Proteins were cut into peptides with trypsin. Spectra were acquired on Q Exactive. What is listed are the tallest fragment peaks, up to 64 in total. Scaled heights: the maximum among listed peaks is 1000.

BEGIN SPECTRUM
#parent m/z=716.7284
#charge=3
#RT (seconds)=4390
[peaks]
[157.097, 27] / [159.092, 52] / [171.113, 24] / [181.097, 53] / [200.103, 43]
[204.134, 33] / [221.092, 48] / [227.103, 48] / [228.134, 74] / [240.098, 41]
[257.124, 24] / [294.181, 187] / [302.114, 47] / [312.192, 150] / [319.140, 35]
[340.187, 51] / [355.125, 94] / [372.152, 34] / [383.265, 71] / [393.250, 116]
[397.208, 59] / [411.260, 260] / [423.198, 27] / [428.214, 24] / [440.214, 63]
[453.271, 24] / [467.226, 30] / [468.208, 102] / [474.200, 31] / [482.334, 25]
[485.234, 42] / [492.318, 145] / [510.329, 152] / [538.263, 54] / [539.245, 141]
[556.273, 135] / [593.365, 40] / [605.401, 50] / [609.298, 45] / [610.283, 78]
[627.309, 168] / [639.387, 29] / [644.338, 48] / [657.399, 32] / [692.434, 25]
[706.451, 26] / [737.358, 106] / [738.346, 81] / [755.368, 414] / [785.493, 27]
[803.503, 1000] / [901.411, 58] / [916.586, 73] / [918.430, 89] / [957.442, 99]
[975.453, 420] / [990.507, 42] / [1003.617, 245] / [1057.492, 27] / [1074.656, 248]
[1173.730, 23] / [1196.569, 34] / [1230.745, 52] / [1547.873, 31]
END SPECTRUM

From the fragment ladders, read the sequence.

Precursor m/z = 716.7284, charge = 3+, neutral mass = 2147.163 Da.

Beginning at water plus a proton (19.018), read the y ions from the C-terminus:
y2 294.181: +275.163 = perhaps F + K (order unknown)
y3 393.250: +99.069 = V
y4 492.318: +99.068 = V
y5 605.401: +113.083 = L/I
y6 706.451: +101.050 = T
y7 803.503: +97.052 = P
y8 916.586: +113.083 = L/I
y9 1003.617: +87.031 = S
y10 1074.656: +71.039 = A
y11 1173.730: +99.074 = V
y12 1230.745: +57.015 = G
From the end of the y ladder to the whole peptide (MH+): 917.43 = residues not identified by this step

Here is the b series, read from the N-terminus and starting from a proton (1.007):
b2 257.124: +256.117 = maybe Q + Q
b3 372.152: +115.028 = D
b4 485.234: +113.082 = L/I
b5 556.273: +71.039 = A
b6 627.309: +71.036 = A
b7 755.368: +128.059 = Q
b8 918.430: +163.062 = Y
b9 975.453: +57.023 = G

These singly charged ions give only part of the sequence: [256.117 Da]DLAAQYGVASLPTLVV[275.163 Da]. Leu and Ile weigh the same, so both are written L.

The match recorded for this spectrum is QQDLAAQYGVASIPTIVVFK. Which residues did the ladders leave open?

QQ weighs 256.117, for the gap of 256.117.
FK weighs 275.163, for the gap of 275.163.
The whole peptide comes to 2147.163 Da, against 2147.163 measured.

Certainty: 99%
What each peak is: GV internal (157.097), VA internal (171.113), AQ internal (200.103), YG internal (221.092), GVA internal (228.134), b2-NH3 (240.098), b2 (257.124), y2 (294.181), IPT internal (312.192), b3-NH3 (355.125), b3 (372.152), y3 (393.250), PTIV internal (411.260), QDLA internal (428.214), b4-H2O (467.226), b4-NH3 (468.208), b4 (485.234), y4 (492.318), PTIVV internal (510.329), b5-H2O (538.263), b5-NH3 (539.245), b5 (556.273), y5 (605.401), b6-H2O (609.298), b6-NH3 (610.283), b6 (627.309), PTIVVF internal (657.399), y6 (706.451), b7-H2O (737.358), b7-NH3 (738.346), b7 (755.368), y7-H2O (785.493), y7 (803.503), b8-NH3 (901.411), y8 (916.586), b8 (918.430), b9-H2O (957.442), b9 (975.453), y9 (1003.617), b10-NH3 (1057.492), y10 (1074.656), y11 (1173.730), y12 (1230.745)